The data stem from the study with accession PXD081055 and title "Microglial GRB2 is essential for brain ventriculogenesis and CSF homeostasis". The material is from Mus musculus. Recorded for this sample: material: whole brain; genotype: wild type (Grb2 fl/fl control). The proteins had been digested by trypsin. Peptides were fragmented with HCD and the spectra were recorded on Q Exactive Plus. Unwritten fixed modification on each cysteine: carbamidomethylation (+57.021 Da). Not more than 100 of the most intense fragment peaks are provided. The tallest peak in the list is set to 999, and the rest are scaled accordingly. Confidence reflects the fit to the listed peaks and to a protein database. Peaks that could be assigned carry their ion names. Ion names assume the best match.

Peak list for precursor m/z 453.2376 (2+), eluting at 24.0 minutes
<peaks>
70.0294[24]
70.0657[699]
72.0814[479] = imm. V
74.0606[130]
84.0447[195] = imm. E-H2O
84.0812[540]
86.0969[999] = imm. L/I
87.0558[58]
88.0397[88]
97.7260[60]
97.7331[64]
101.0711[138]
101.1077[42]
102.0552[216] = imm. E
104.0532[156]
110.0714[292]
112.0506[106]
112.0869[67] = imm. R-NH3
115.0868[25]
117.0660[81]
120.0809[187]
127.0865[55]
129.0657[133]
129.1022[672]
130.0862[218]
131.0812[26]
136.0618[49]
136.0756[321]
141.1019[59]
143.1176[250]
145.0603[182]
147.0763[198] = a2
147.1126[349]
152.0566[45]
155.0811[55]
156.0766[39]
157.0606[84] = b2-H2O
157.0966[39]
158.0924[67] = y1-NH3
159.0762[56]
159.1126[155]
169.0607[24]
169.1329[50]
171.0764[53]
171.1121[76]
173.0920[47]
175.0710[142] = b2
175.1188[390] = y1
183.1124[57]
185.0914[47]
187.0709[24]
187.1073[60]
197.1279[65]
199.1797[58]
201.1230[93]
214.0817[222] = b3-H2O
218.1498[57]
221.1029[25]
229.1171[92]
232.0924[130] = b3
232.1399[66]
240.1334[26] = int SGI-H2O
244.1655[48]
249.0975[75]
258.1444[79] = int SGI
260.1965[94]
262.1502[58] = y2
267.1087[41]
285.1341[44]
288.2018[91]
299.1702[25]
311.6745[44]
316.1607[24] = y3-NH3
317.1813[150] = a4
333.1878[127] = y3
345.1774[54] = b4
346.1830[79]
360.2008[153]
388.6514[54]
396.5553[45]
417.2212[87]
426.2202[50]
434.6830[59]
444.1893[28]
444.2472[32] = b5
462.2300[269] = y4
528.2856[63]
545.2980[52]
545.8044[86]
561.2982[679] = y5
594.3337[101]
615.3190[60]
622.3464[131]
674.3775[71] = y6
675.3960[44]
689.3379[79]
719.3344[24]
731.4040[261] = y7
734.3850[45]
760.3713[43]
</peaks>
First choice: SSGIVEASR (very high, 99%)
Modified residues: none; Mass error: -0.8 ppm; Bonds covered: 7 of 8; Protein: RING finger protein 141 (Rnf141, Q99MB7); Taxon: Mus musculus; Order taken from the database: none